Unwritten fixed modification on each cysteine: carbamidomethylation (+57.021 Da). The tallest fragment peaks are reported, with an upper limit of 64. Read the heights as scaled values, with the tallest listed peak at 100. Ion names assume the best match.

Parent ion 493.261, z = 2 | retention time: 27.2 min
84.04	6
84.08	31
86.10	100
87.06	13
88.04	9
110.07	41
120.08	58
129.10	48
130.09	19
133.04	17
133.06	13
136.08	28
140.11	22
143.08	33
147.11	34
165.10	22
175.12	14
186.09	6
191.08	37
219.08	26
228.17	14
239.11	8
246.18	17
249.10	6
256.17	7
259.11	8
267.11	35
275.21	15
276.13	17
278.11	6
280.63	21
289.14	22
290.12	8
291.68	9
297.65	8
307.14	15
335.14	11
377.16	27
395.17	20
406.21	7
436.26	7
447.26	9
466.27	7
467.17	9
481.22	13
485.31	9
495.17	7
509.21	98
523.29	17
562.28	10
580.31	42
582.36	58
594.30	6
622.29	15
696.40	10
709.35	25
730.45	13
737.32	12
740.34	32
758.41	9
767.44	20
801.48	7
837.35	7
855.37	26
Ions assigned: y6 at 582.36, y1-H2O at 129.10, a2 at 191.08, y1 at 147.11, b8 at 740.34, imm(K-NH3) at 84.08, b2 at 219.08, y8 at 767.44, y1-NH3 at 130.09, y2 at 246.18, y2-H2O at 228.17, imm(N) at 87.06, y7 at 696.40, y6 2+ at 291.68, y5 at 485.31, b3 at 290.12, internal-PPAAV at 436.26
Putative IDs:
#1 SMANPPAAVK (0.99)
Modifications: none
Formula: C42H72N12O13S
Calculated mass: 984.5063 Da
Intensity explained: 30%
Cleavages seen: 6 of 9
From protein: Cytoplasmic dynein 1 heavy chain 1 (DYNC1H1, Q14204)
Protein positions: 3309-3318
Organism: Homo sapiens
Precursor neutral mass: 984.507 Da
Another precursor seems to contribute: HEQNIDCGGGYVK (3+), giving b2 at 267.11, b3 at 395.17, y4 at 466.27, b4 at 509.21, y5 at 523.29, y6 at 580.31, b5 at 622.29, b6 at 737.32, y8 at 855.37

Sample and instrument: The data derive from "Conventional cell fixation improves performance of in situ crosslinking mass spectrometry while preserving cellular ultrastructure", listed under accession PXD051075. The study covers Escherichia coli and Homo sapiens. The sample: strain: A549; material: cells; treatment: no fixation; dose: 1 mM labeling reagent; time: 30 min labeling; medium: Ham's F-12K with 10% FBS. The digest was prepared with trypsin. Spectra were acquired by HCD fragmentation; the instrument was Orbitrap Eclipse.